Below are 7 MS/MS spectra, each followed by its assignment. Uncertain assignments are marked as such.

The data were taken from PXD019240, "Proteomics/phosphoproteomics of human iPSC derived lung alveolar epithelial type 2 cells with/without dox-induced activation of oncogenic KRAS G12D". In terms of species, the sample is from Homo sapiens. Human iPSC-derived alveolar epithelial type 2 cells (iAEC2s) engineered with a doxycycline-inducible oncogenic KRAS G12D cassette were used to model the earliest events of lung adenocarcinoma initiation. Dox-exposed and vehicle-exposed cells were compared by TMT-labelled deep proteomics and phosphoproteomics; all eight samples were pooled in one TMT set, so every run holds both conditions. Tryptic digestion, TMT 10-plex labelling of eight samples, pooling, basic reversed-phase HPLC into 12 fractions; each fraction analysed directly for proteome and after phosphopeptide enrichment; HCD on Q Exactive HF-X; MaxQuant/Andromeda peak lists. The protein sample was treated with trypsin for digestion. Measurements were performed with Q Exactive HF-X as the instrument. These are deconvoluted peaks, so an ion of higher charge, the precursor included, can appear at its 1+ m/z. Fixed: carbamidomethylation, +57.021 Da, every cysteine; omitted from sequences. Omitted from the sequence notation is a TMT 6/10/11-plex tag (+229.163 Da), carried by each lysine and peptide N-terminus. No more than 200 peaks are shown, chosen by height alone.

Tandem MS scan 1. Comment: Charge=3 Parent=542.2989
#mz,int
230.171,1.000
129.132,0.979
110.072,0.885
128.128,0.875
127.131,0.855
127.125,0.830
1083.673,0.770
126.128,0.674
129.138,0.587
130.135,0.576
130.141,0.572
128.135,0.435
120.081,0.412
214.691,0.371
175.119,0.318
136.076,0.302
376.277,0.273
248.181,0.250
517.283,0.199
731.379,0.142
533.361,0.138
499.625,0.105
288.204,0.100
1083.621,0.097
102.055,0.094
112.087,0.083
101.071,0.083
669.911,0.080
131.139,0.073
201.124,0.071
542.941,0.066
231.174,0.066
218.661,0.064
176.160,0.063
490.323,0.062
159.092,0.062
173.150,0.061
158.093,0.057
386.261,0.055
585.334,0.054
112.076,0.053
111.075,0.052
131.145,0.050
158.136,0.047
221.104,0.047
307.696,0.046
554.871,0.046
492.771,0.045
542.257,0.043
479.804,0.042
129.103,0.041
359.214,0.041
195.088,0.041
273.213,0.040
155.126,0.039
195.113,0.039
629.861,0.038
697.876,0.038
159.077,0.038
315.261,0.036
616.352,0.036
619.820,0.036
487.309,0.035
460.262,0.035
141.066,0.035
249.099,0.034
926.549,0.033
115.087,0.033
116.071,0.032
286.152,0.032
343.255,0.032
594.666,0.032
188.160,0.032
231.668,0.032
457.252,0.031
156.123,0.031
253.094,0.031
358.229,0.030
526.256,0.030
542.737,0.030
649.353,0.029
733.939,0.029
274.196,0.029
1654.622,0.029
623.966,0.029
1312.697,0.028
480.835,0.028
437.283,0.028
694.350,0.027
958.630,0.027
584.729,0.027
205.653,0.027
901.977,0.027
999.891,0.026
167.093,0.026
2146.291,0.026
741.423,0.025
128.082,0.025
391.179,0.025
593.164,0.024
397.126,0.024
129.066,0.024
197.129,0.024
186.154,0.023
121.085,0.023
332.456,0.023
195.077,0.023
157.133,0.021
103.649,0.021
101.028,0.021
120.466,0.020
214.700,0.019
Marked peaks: none
Suggested sequence: no reliable match
Observed mass: 1623.875 Da

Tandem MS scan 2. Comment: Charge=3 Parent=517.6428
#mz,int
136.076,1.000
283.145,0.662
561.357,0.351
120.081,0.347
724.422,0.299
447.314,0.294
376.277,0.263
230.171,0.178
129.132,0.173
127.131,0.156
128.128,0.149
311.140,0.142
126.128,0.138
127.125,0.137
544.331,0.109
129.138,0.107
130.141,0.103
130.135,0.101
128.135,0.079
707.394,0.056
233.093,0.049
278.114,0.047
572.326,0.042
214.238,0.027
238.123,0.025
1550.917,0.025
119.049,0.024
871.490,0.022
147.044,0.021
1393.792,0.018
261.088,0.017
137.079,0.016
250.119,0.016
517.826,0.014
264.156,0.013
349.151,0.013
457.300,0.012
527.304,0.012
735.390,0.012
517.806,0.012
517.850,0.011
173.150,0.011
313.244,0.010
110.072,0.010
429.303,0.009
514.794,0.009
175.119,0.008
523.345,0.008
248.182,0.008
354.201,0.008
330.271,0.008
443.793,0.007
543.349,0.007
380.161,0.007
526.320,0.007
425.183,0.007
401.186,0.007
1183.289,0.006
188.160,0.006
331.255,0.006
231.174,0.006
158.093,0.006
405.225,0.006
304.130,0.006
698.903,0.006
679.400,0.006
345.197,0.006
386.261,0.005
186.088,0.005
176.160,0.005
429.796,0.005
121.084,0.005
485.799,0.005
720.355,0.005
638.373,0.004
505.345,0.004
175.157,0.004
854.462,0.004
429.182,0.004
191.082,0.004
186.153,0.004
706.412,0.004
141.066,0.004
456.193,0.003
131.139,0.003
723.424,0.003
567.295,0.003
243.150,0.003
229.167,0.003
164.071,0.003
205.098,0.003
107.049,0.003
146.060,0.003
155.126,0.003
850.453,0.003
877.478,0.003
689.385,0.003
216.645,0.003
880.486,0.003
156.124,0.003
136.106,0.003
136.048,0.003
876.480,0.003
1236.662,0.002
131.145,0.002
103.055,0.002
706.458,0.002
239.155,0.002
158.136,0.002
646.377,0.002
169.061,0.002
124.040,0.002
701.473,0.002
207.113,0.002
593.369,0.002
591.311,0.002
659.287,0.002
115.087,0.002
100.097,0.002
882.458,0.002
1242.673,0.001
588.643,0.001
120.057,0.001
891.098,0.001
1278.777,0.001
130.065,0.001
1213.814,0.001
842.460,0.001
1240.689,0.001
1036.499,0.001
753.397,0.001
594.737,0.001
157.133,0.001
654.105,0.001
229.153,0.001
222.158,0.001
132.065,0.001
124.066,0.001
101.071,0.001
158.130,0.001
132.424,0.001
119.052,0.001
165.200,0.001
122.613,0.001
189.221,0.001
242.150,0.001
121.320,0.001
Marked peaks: none
Suggested sequence: no confident match
Observed mass: 1549.907 Da

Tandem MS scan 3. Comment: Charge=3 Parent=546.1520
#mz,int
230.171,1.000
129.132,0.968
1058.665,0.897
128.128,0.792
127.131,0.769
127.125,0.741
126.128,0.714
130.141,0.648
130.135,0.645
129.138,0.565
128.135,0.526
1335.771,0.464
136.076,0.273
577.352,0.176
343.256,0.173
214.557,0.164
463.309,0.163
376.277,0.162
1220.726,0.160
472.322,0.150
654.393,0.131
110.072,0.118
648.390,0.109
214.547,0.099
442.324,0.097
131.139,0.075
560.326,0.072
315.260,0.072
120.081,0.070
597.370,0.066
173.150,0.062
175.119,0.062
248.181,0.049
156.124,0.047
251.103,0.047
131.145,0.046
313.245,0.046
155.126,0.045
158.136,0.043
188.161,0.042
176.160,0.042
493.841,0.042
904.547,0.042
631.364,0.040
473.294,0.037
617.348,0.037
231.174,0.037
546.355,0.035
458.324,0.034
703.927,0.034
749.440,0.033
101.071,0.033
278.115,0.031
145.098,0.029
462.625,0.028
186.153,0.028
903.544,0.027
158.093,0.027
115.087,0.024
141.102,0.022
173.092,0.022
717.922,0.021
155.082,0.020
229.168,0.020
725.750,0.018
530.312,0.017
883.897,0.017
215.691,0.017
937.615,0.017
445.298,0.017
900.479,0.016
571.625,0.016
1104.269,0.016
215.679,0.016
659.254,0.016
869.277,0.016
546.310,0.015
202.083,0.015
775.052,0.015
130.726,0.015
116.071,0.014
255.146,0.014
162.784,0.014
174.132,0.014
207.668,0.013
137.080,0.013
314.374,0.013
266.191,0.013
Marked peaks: none
Suggested sequence: no peptide assigned
Observed mass: 1635.434 Da

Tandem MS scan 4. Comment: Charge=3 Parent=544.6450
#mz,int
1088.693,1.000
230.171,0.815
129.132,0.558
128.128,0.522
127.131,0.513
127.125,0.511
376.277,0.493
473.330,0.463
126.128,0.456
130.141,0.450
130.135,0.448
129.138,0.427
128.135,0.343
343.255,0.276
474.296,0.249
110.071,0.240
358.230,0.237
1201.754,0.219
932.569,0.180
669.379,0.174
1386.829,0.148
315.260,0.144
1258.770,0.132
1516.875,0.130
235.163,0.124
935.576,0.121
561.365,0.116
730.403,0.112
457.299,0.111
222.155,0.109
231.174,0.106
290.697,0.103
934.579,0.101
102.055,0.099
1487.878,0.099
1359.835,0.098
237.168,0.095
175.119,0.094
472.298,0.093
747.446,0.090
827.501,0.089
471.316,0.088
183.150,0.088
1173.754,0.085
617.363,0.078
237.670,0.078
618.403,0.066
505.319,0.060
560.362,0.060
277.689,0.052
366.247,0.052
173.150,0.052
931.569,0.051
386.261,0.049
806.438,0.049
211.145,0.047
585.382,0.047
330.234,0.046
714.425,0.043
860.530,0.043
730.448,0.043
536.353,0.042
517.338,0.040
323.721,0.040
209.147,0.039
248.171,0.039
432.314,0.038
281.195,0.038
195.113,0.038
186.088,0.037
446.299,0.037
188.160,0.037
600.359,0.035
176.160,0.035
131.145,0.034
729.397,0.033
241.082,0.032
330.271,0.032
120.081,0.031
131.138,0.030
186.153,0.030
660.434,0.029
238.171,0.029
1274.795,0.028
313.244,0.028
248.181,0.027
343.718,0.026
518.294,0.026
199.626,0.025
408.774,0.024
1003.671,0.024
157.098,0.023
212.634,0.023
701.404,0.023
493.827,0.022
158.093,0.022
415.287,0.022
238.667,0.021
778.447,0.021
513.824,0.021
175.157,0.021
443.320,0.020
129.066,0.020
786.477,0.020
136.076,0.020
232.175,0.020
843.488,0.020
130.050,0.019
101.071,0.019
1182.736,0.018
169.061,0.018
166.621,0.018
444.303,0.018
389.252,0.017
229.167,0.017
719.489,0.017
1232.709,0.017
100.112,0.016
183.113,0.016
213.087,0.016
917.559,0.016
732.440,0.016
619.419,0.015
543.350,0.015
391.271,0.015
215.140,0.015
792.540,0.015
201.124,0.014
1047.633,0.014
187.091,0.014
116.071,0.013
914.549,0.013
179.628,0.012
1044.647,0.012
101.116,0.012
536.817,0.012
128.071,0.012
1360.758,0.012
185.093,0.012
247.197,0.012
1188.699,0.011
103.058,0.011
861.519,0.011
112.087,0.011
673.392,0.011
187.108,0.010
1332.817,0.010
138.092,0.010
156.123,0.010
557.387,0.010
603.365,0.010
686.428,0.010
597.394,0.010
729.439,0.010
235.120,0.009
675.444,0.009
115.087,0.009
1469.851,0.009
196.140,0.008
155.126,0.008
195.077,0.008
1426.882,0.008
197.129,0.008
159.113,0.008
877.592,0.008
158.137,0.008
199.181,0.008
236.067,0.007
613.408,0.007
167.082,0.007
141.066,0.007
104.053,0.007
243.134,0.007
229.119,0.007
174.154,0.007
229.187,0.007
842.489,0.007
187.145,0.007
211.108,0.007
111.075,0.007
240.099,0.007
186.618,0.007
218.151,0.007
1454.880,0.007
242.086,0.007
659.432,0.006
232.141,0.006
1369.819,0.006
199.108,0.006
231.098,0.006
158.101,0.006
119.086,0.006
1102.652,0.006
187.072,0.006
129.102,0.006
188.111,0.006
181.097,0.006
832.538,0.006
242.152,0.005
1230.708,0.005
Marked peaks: none
Suggested sequence: no reliable match
Observed mass: 1630.913 Da

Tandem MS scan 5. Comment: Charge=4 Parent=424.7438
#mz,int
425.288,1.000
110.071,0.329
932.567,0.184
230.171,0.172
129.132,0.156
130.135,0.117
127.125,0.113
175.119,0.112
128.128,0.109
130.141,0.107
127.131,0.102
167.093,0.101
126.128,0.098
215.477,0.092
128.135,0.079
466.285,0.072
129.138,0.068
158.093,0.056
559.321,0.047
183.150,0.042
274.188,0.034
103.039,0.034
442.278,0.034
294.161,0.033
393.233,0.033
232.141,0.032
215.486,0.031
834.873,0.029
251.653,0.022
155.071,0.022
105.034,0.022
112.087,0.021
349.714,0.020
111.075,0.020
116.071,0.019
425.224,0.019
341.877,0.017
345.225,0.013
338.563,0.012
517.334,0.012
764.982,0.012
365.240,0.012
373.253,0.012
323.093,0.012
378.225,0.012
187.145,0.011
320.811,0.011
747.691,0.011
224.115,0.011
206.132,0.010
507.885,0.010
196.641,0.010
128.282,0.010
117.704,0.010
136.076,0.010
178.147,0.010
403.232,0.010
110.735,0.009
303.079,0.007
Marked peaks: none
Suggested sequence: not identified
Observed mass: 1694.946 Da

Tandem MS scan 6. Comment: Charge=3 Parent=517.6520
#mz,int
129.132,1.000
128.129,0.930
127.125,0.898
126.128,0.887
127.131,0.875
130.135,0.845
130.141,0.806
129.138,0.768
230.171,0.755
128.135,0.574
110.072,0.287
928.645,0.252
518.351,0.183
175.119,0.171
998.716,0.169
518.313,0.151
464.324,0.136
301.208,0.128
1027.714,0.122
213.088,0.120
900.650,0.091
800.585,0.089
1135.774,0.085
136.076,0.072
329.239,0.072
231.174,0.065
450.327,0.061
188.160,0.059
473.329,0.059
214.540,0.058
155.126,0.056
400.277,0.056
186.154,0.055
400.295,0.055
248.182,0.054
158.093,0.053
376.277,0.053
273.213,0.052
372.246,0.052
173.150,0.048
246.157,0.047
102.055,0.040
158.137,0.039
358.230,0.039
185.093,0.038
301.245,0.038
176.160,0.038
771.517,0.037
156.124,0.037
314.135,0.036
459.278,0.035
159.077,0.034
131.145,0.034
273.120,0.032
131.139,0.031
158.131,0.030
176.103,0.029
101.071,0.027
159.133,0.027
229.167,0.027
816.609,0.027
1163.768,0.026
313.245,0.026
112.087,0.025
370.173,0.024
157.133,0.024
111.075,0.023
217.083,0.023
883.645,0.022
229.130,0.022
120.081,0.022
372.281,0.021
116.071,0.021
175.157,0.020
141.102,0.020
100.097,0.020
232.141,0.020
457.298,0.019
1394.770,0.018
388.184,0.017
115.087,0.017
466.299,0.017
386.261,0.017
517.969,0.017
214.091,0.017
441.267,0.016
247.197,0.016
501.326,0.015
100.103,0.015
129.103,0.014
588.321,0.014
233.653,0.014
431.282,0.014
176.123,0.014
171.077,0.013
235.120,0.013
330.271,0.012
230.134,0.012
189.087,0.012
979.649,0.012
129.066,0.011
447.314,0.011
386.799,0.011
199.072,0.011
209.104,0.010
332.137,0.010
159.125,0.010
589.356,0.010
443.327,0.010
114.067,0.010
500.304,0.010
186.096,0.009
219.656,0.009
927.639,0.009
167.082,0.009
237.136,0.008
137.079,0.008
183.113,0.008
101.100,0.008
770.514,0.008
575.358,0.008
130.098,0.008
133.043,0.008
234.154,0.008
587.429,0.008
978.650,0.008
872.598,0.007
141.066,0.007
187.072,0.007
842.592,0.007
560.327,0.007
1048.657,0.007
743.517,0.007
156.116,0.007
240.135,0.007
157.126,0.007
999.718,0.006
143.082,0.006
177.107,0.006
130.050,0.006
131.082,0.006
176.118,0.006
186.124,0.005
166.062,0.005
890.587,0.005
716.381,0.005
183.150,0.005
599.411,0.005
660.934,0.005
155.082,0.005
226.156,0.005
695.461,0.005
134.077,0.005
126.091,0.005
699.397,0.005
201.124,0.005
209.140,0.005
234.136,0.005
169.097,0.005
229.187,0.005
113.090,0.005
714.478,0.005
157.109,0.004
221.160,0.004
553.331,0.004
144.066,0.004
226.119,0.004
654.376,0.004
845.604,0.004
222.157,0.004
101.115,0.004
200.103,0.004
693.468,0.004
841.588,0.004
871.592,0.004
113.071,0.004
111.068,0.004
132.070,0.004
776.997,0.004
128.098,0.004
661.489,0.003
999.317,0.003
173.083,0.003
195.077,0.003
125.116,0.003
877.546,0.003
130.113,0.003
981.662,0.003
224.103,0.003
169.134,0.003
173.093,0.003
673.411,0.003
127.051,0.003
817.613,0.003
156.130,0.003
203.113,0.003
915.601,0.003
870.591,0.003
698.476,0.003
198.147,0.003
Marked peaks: none
Suggested sequence: none found
Observed mass: 1549.934 Da

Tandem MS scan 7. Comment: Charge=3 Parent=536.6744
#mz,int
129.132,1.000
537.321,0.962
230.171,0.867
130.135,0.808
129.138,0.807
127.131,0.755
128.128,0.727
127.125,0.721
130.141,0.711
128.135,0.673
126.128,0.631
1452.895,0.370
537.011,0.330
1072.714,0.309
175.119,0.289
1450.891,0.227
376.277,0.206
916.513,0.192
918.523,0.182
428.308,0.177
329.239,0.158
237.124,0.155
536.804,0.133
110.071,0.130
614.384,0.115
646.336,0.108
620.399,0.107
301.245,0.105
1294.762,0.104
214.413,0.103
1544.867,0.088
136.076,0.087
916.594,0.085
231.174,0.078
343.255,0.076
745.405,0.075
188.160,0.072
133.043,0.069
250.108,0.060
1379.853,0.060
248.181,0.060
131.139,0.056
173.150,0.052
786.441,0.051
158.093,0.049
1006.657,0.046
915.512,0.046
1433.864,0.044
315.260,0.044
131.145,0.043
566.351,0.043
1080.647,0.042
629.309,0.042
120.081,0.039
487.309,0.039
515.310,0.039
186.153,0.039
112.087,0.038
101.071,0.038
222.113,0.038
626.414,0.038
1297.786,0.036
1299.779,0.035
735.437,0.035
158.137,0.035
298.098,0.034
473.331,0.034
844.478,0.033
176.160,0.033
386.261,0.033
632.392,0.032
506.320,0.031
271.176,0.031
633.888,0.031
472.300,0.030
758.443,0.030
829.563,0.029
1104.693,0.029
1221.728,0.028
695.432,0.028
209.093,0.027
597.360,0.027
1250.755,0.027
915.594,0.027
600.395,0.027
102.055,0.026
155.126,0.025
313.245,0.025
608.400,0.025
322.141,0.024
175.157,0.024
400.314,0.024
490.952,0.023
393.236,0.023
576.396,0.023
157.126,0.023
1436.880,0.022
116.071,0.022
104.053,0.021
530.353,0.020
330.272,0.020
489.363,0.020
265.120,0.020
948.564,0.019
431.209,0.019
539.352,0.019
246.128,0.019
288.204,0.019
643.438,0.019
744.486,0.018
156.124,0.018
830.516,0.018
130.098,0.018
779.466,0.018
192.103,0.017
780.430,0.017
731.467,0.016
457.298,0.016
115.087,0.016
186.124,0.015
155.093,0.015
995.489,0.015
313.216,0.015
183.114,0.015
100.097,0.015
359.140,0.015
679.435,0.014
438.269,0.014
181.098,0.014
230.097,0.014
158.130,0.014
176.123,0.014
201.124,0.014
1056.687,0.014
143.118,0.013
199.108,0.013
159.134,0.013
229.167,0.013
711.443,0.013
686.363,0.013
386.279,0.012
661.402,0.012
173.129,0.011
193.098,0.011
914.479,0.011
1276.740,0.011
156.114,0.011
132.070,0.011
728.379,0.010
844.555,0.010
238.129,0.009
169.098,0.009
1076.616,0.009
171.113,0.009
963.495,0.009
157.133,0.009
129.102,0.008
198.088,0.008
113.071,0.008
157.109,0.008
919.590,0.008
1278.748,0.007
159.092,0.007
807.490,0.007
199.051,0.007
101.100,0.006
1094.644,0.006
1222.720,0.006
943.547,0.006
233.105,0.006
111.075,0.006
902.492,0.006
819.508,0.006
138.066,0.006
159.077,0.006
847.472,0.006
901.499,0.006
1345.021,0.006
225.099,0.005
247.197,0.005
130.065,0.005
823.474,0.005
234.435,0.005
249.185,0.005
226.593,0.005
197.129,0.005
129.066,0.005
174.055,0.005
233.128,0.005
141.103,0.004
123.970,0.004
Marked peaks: 101.071 is Imm-Q; 102.055 is Imm-E; 120.081 is Imm-F; 126.128 is reporter ion; 127.125 is reporter ion; 127.131 is reporter ion; 128.128 is reporter ion; 128.135 is reporter ion; 129.132 is reporter ion; 129.138 is reporter ion; 130.135 is reporter ion; 130.141 is reporter ion; 131.139 is reporter ion; 131.145 is reporter ion; 230.171 is tag ion; 231.174 is tag ion iso1; 315.260 is a1+; 343.255 is b1+; 376.277 is y1+; 472.300 is b2+; 487.309 is y2-NH3+; 614.384 is y3-H2O+; 632.392 is y3+; 779.466 is y4+; 829.563 is b3+; 1104.693 is b5+
Suggested sequence: LEKFQQK (confidence 80%); else other (confidence 20%)
Observed mass: 1607.001 Da